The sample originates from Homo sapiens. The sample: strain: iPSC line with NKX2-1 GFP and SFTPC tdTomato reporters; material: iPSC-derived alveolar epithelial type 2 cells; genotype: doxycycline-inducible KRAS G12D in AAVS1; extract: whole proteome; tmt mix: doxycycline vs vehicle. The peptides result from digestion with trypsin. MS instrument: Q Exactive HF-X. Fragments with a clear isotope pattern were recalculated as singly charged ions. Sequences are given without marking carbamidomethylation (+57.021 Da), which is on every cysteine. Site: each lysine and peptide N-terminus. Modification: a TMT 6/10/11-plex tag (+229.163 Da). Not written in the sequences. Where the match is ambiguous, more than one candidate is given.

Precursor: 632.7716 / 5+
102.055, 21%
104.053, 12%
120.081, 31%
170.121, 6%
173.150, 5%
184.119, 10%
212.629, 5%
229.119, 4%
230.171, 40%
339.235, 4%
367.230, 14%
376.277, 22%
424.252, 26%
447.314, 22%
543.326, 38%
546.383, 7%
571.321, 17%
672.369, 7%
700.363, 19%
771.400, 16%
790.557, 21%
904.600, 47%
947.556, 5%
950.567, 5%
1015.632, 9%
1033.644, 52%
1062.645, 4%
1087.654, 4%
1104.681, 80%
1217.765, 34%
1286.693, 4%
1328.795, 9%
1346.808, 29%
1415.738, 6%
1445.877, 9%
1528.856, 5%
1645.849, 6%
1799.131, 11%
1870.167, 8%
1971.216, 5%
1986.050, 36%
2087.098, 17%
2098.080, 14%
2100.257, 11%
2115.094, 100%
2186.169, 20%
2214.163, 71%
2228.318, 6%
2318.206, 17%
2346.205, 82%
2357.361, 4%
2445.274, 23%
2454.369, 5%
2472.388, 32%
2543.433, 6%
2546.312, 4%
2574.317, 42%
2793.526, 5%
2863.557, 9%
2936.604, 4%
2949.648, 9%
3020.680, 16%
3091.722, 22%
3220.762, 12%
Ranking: {"QLEEKEKLLATEQEDAAVAK": 0.90}
Modifications: only the fixed ones; Monoisotopic mass: 3158.8210 Da; Precursor error: +0.2 ppm; Explained intensity: 16%; Bond coverage: 11 of 19; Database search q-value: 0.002; Organism: Homo sapiens; Precursor neutral mass: 3158.822 Da; Residues whose order the peaks leave open: Q1-L9
Ion assignments: 376.28 y1, 447.31 y2, 546.38 y3, 1799.13 b9, 1870.17 b10, 1971.22 b11, 2100.26 b12, 2228.32 b13, 2357.36 b14, 2472.39 b15, 2543.43 b16, 2454.37 b15-H2O, 102.06 imm(E), 230.17 cleaved tag